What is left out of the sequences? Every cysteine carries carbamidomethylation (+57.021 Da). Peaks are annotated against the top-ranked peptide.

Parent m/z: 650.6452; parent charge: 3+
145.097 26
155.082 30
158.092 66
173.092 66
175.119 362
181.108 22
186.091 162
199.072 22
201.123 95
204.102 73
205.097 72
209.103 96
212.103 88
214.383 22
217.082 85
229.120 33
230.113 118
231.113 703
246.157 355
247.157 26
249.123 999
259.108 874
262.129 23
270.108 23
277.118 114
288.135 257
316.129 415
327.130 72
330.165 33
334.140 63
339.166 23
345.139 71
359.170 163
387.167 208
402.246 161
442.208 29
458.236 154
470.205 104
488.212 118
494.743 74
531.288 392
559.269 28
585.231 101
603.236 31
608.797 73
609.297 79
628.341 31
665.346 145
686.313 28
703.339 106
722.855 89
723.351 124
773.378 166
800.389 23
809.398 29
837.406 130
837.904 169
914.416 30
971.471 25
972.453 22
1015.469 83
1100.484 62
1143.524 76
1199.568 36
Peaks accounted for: 145.097 is AT-CO internal | 155.082 is AT-H2O internal | 158.092 is y_1-NH3 | 173.092 is AT internal | 175.119 is y_1 | 199.072 is TD-H2O internal | 201.123 is DI-CO internal | 205.097 is FG internal | 212.103 is GAT-H2O internal | 217.082 is TD internal | 229.120 is DI internal | 230.113 is GAT internal | 246.157 is y_2 | 249.123 is a_2 | 259.108 is b_2-H2O | 277.118 is b_2 | 316.129 is b_3-H2O | 330.165 is TDI internal | 334.140 is b_3 | 345.139 is GATD internal | 387.167 is b_4-H2O | 402.246 is y_4 | 488.212 is b_5-H2O | 494.743 is y_9(2+) | 531.288 is y_5 | 559.269 is y_10(2+) | 603.236 is b_6-H2O | 608.797 is y_11(2+) | 609.297 is y_11(2+) M+1 | 665.346 is y_12(2+) | 686.313 is y_7-NH3 | 703.339 is y_7 | 722.855 is y_13(2+) | 723.351 is y_13(2+) M+1 | 773.378 is y_14(2+) | 800.389 is y_15-NH3(2+) | 837.406 is y_16(2+) | 837.904 is y_16(2+) M+1 | 1199.568 is y_11-NH3
Peptide candidates:
1. EFGATDIVEERGDEGVAR: very high, 99%
Modifications: none
Formula: C81H128N24O32
Cleavages seen: 13 of 17
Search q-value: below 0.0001
Observed mass: 1948.914 Da
Order taken from the database: E1-F2, E10-R11, G12-D13, G15-V16

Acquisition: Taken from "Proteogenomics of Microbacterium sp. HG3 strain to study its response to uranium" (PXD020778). Sample from Microbacterium sp. Proteins were separated by SDS-PAGE, gel bands were excised and digested with trypsin, and peptides were analysed by nanoLC-MS/MS with a 180-min gradient on a Q Exactive HF. The sample: strain: HG3. enzyme=trypsin. The instrument in this experiment was Q Exactive HF.